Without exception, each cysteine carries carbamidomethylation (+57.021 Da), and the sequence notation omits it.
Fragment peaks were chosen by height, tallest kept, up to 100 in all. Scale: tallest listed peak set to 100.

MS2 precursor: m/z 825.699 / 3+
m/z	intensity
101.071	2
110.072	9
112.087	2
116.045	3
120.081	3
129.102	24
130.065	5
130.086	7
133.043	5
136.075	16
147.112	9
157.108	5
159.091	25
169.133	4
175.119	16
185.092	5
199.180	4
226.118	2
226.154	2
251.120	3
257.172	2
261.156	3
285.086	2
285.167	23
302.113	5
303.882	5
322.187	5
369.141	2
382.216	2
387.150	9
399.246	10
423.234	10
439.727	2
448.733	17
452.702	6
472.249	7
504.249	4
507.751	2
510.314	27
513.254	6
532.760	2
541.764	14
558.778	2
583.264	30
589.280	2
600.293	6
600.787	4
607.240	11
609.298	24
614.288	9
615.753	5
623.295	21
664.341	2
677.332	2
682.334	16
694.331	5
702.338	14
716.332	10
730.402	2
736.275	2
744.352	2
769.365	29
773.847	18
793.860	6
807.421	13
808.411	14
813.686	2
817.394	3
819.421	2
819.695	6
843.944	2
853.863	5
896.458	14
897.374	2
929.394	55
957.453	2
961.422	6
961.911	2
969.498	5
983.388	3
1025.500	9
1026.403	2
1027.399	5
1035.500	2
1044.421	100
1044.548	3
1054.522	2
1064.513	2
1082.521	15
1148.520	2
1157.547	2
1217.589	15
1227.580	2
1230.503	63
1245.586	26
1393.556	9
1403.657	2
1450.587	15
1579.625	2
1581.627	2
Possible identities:
  RQPKPSSDEGYWDCSVCTFR: very high
PTMs: only the fixed ones
Elemental formula: C105H155N31O35S2
Intensity explained: 75%
Bond coverage: 15 of 19
Protein match: YY1-associated factor 2 (YAF2, Q8IY57)
Location: 12-31
Species: Homo sapiens
Precursor neutral mass: 2474.075 Da
Peaks accounted for: 175.119 (y_1); 322.187 (y_2); 423.234 (y_3); 583.264 (y_4); 682.334 (y_5); 769.365 (y_6); 929.394 (y_7); 1044.421 (y_8); 1230.503 (y_9); 615.753 (y_9(2+)); 1393.556 (y_10); 1450.587 (y_11); 1579.625 (y_12); 983.388 (y_16(2+)); 285.167 (b_2); 382.216 (b_3); 510.314 (b_4); 896.458 (b_8); 448.733 (b_8(2+)); 1025.500 (b_9); 513.254 (b_9(2+)); 1082.521 (b_10); 541.764 (b_10(2+)); 1245.586 (b_11); 623.295 (b_11(2+)); 716.332 (b_12(2+)); 773.847 (b_13(2+)); 853.863 (b_14(2+)); 897.374 (b_15(2+)); 157.108 (y_1-H2O); 1026.403 (y_8-H2O); 1027.399 (y_8-NH3); 607.240 (y_9-NH3(2+)); 439.727 (b_8-H2O(2+)); 504.249 (b_9-H2O(2+)); 1064.513 (b_10-H2O); 532.760 (b_10-H2O(2+)); 1227.580 (b_11-H2O); 614.288 (b_11-H2O(2+)); 257.172 (a_2); 1054.522 (a_10); 1217.589 (a_11); 819.695 (precursor-H2O(3+)); 185.092 (PS internal); 226.118 (QP internal); 226.154 (PK internal); 302.113 (WD internal); 387.150 (PSSD internal); 101.071 (immonium Q); 112.087 (immonium R-NH3); 120.081 (immonium F); 133.043 (immonium C(cam)); 136.075 (immonium Y); 159.091 (immonium W)

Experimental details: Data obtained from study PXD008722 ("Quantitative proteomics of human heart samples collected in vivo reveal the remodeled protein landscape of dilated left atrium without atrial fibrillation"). The sample analysed here came from Homo sapiens. Experimental condition: material: right atrium biopsy; clinical group: mitral valve regurgitation; fraction: 10. Digestion was done with trypsin. Instrument: Q Exactive (fragmentation by HCD).